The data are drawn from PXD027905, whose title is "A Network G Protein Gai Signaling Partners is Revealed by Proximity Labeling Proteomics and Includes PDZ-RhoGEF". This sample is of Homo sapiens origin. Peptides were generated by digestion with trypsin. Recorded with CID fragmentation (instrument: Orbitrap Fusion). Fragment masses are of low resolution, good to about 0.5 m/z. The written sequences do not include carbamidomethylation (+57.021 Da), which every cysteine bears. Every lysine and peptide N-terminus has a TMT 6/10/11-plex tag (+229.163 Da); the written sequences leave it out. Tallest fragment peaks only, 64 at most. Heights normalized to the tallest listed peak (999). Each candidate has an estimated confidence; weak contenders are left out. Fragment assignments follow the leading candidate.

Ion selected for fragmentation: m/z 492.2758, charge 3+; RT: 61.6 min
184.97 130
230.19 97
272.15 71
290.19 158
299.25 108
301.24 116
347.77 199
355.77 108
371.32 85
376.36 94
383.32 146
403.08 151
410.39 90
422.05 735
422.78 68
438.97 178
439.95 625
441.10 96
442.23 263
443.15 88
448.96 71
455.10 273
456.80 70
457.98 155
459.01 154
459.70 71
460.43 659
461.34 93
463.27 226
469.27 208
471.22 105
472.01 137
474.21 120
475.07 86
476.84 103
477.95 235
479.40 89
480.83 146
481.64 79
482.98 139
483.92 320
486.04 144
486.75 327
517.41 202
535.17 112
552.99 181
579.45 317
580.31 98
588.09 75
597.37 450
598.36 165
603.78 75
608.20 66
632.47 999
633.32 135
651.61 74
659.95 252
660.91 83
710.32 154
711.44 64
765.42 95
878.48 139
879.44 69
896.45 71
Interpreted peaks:
272.15  y2 +PR
371.32  y3 +V
442.23  y4 +A
579.45  y5 +H
710.32  y6 +M
355.77  y6++
878.48  y8 +PA
439.95  y8++
588.09  y11++ +PAQ
301.24  b1 +A
469.27  b3 +PA
597.37  b4 +Q
765.42  b6 +PA
383.32  b6++
896.45  b7 +M
448.96  b7++
517.41  b8++ +H
552.99  b9++ +A
443.15  y4 iso1
598.36  b4 iso1
711.44  y6 iso1
Best match: APAQPAMHAVPR [firm, 99%]
Mods: only the fixed ones
Monoisotopic mass: 1473.8077 Da
Precursor error: -1.5 ppm
Explained intensity: 32%
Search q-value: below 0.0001
Neutral mass: 1473.806 Da